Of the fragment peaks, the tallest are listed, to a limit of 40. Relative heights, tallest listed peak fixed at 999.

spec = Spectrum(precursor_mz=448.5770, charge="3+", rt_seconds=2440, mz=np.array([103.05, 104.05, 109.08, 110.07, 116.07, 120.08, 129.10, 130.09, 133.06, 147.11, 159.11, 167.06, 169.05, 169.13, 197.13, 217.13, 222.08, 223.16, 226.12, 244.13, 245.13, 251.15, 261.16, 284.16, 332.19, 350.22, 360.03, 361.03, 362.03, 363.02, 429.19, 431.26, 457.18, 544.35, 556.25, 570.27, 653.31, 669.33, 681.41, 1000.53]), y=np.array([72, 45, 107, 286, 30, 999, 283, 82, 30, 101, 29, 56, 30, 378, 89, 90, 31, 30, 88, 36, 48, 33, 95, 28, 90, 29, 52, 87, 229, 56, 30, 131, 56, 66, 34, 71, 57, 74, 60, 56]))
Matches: {"FPVSTMHIVANK": "almost certain, 99%"}
Molecular formula: C61H98N16O16S; Calculated mass: 1342.7067 Da; Precursor mass error: +1.8 ppm; Matched intensity: 74%; Cleavages seen: 8 of 11; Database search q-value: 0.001; Protein: Glycine betaine/proline betaine-binding periplasmic protein (proX, P0AFM3); Residues: 252-263; Taxon: Escherichia coli; Precursor neutral mass: 1342.709 Da; Peptide ends: one end was not made by the enzyme
Interpreted peaks: 147.11: y1, 261.16: y2, 332.19: y3, 431.26: y4, 544.35: y5, 681.41: y6, 1000.53: y9, 245.13: b2, 129.10: y1-18, 130.09: y1-17, 244.13: y2-17, 217.13: a2, 169.13: internal-PV-28, 197.13: internal-PV, 223.16: internal-HI-28, 251.15: internal-HI, 284.16: internal-PVS, 350.22: internal-HIV, 457.18: internal-STMH, 653.31: internal-PVSTMH, 104.05: imm. M, 110.07: imm. H, 120.08: imm. F

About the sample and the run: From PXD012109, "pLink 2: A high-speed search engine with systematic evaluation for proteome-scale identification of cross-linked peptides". The sample was taken from Escherichia coli. Recorded for this sample: material: periplasmic proteins; medium: M9 medium; mixed: unlabeled and 15N-labeled cells; fraction: 7. Digestion enzyme: trypsin. Run on Q Exactive, fragmented with HCD.